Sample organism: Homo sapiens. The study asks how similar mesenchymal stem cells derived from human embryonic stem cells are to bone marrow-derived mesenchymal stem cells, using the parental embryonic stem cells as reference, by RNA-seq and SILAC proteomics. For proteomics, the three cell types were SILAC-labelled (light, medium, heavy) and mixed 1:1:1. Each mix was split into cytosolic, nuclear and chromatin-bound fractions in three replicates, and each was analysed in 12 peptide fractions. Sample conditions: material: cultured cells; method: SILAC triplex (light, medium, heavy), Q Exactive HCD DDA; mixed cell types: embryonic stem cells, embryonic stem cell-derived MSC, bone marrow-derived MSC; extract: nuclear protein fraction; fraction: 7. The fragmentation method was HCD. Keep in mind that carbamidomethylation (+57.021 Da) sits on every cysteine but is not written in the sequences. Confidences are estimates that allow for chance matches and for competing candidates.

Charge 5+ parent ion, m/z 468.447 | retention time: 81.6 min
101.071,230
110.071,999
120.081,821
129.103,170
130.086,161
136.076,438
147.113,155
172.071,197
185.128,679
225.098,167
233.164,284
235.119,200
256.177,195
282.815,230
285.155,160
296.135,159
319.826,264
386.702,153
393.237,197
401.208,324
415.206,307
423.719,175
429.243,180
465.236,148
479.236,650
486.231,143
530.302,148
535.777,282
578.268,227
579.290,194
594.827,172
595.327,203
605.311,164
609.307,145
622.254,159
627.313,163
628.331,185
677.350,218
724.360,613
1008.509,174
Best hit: VRHPDSHQLFIGNLPHEVDK
Confidence: secure, 99%
Elemental formula: C104H160N32O30 | Calculated mass: 2337.1978 Da | Share of listed intensity explained: 59% | Protein's organism: Homo sapiens | Measured neutral mass: 2337.199 Da | Residues whose order the peaks leave open: V1-R2, P4-D5, S6-H7, G12-L14, H16-D19
Annotated peaks:
101.071,230 imm. Q
110.071,999 imm. H
120.081,821 b2-NH3++
129.103,170 y1-H2O
130.086,161 y1-NH3
136.076,438 unknown
147.113,155 y1
172.071,197 internal GN
185.128,679 unknown
225.098,167 internal SH
233.164,284 unknown
235.119,200 internal HP
256.177,195 b2
282.815,230 unknown
285.155,160 internal IGN
296.135,159 unknown
319.826,264 b8+++
386.702,153 unknown
393.237,197 b3
401.208,324 unknown
415.206,307 b7++
423.719,175 unknown
429.243,180 unknown
465.236,148 unknown
479.236,650 b8++
486.231,143 unknown
530.302,148 unknown
535.777,282 b9++
578.268,227 unknown
579.290,194 unknown
594.827,172 unknown
595.327,203 unknown
605.311,164 b5
609.307,145 b10++
622.254,159 unknown
627.313,163 y5
628.331,185 unknown
677.350,218 unknown
724.360,613 y6
1008.509,174 y9